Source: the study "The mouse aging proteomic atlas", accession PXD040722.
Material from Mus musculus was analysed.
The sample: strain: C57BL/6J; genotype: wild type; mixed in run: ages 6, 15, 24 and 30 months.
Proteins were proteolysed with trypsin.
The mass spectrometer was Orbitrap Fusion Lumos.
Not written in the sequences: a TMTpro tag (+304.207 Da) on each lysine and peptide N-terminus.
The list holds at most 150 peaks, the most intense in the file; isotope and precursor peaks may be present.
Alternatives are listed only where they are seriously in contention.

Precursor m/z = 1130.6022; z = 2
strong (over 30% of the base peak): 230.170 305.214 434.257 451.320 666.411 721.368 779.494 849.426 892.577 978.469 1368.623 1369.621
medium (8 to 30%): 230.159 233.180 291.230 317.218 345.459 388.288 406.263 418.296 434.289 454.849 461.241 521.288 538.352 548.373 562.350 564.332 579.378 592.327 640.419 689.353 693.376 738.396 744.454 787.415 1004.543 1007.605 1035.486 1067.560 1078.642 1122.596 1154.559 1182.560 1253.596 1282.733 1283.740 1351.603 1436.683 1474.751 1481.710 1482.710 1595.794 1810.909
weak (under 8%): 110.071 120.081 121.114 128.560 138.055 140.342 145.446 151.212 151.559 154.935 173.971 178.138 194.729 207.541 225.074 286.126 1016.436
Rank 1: ESAEQEGFADILSQK (99%)
PTMs: only the fixed ones; Formula: C86[13C]14H160N20[15N]4O34; Monoisotopic mass: 2259.1880 Da; Error: +0.8 ppm; Matched intensity: 60%; Bonds covered: 14 of 14; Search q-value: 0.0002; Species: Mus musculus; Neutral mass: 2259.190 Da; Stretches of unproven order: none
Peak assignments: 120.081: imm(F) | 305.214: whole tag | 406.263: a1 | 434.257: b1 | 434.289: y1-NH3 | 451.320: y1 | 521.288: b2 | 562.350: y2-NH3 | 564.332: a3 | 579.378: y2 | 592.327: b3 | 666.411: y3 | 693.376: a4 | 721.368: b4 | 779.494: y4 | 849.426: b5 | 892.577: y5 | 978.469: b6 | 1007.605: y6 | 1035.486: b7 | 1078.642: y7 | 1154.559: a8 | 1182.560: b8 | 1253.596: b9 | 1282.733: y9 | 1351.603: b10-NH3 | 1368.623: b10 | 1481.710: b11